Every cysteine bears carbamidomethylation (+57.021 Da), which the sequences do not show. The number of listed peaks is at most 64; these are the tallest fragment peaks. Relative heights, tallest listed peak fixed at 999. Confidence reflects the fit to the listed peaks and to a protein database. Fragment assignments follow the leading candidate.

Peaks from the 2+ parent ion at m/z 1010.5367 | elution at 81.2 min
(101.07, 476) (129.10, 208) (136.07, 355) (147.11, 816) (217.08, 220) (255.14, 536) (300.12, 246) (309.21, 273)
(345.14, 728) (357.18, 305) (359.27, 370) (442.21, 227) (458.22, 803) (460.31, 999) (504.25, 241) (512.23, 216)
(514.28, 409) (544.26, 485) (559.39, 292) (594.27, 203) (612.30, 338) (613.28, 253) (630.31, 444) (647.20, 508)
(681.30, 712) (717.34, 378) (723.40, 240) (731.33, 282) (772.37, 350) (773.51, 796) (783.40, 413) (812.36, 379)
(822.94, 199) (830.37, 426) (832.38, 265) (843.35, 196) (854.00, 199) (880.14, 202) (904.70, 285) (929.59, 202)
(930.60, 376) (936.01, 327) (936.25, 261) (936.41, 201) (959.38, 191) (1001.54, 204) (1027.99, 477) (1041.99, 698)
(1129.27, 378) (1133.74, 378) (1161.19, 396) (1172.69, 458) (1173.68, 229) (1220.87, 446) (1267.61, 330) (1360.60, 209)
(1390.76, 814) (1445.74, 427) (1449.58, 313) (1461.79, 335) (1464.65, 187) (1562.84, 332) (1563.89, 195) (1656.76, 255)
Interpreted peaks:
129.10: y1-H2O
147.11: y1
345.14: b3
357.18: int(DQI)
359.27: y3
458.22: b4
460.31: y4
559.39: y5
612.30: b6-H2O
613.28: b6-NH3
630.31: b6
717.34: b7
773.51: y7
830.37: b8-H2O
929.59: y9
1001.54: parent-H2O 2+
1172.69: y11
1390.76: y13
1461.79: y14
1562.84: y15
Possible peptides:
  TDQITASMENGVLTVTVLK [99%]
Mods: none
Elemental formula: C86H150N22O31S
Calculated monoisotopic mass: 2019.0558 Da
Bonds covered: 12 of 18
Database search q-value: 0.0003

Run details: The biological source of the sample is Morus alba. Recorded for this sample: material: suspension culture cells; extract: total protein, phenol extraction, tryptic digest; time: 24 h. Peptides were generated by digestion with trypsin. Acquisition: CID on 6550 iFunnel Q-TOF LC/MS.